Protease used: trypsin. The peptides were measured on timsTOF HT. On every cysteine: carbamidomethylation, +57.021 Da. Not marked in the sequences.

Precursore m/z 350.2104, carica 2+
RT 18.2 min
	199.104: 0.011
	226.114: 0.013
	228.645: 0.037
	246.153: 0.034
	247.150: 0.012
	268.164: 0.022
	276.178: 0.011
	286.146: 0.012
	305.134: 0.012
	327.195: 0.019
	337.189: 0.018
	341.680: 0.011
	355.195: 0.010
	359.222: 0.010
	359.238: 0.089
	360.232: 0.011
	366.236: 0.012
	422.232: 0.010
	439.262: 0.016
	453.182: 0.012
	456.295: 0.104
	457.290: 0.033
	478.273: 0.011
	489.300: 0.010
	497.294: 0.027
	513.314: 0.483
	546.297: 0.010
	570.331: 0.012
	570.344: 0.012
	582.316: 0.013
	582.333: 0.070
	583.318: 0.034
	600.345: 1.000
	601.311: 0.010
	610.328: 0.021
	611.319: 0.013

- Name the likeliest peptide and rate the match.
  #1 VSGPIAR (0.99)

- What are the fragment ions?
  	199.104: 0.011 none
	226.114: 0.013 none
	228.645: 0.037 none
	246.153: 0.034 y2
	247.150: 0.012 none
	268.164: 0.022 internal GPI
	276.178: 0.011 none
	286.146: 0.012 none
	305.134: 0.012 none
	327.195: 0.019 none
	337.189: 0.018 none
	341.680: 0.011 none
	355.195: 0.010 internal SGPI
	359.222: 0.010 none
	359.238: 0.089 y3
	360.232: 0.011 none
	366.236: 0.012 none
	422.232: 0.010 none
	439.262: 0.016 y4-NH3
	453.182: 0.012 none
	456.295: 0.104 y4
	457.290: 0.033 none
	478.273: 0.011 none
	489.300: 0.010 none
	497.294: 0.027 none
	513.314: 0.483 y5
	546.297: 0.010 none
	570.331: 0.012 none
	570.344: 0.012 none
	582.316: 0.013 none
	582.333: 0.070 y6-H2O
	583.318: 0.034 y6-NH3
	600.345: 1.000 y6
	601.311: 0.010 none
	610.328: 0.021 none
	611.319: 0.013 none

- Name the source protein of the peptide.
  Large ribosomal subunit protein uL14 (rpl14, A0ABY6HUT2), residues 119 to 125.

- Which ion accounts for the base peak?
  You are looking at y6 at m/z 600.345, which corresponds to the last 6 residues (SGPIAR), charge 1+.

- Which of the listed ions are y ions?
  y2, y3, y4, y5 and y6.